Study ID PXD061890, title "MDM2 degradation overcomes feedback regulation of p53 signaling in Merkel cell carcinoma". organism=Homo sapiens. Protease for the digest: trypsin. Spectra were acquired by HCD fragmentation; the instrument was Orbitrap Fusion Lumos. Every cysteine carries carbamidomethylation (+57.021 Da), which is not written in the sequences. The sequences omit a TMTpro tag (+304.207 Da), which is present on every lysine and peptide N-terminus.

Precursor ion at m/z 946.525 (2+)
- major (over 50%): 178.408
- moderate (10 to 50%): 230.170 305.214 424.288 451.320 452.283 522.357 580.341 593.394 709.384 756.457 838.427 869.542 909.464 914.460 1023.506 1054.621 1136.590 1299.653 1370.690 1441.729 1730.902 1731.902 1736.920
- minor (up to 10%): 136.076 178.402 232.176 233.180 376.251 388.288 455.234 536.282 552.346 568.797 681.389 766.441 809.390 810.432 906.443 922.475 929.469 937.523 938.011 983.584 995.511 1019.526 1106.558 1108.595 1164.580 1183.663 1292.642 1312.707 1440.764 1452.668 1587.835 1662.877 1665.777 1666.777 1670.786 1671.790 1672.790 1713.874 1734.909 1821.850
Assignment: FQEEANIYAAK (confidence 50%); FQEEANLYAAK (confidence 50%)
The I/L forms fit the peaks equally well.
Matched peaks (first sequence): 451.320 [y1], 522.357 [y2], 593.394 [y3], 756.457 [y4], 869.542 [y5], 983.584 [y6], 1054.621 [y7], 1183.663 [y8], 1312.707 [y9], 1440.764 [y10], 452.283 [b1], 580.341 [b2], 709.384 [b3], 838.427 [b4], 909.464 [b5], 1023.506 [b6], 1136.590 [b7], 1299.653 [b8], 1370.690 [b9], 1441.729 [b10], 424.288 [a1], 552.346 [a2], 681.389 [a3], 810.432 [a4], 995.511 [a6], 1108.595 [a7], 937.523 [precursor-H2O^2], 938.011 [precursor-NH3^2], 136.076 [immonium Y], 305.214 [cleaved tag]